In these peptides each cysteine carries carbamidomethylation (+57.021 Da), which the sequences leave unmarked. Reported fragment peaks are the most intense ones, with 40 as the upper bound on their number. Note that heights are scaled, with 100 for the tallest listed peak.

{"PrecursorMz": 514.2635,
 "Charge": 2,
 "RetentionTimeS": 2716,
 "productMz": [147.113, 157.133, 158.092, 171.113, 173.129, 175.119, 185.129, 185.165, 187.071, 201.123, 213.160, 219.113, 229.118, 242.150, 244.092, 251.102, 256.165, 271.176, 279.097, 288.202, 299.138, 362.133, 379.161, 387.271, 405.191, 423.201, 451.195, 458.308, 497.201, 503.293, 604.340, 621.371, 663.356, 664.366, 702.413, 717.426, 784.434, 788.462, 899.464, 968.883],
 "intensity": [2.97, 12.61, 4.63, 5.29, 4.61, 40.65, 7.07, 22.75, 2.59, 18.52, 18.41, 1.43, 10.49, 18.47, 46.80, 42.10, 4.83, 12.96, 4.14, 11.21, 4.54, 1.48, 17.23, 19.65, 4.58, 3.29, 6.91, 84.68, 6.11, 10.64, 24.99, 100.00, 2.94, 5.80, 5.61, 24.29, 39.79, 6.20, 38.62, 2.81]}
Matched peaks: [(158.092, "y1-NH3"), (171.113, "AV internal"), (175.119, "y1"), (185.165, "VL-CO internal"), (187.071, "AD internal"), (213.160, "VL internal"), (244.092, "b3"), (251.102, "DY-CO internal"), (271.176, "y2-NH3"), (279.097, "DY internal"), (288.202, "y2"), (387.271, "y3"), (458.308, "y4"), (604.340, "y5-NH3"), (621.371, "y5"), (784.434, "y6"), (899.464, "y7")]
Likeliest peptide: GADYYAVLR
How sure: 0.99
PTMs: none
Bond coverage: 7 of 8
Measured neutral mass: 1026.512 Da

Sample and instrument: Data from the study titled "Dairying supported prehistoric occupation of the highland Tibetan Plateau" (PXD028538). Experimental condition: extract: SP3 protein extraction, tryptic peptides. The protease used was trypsin. Spectra were acquired on Q Exactive.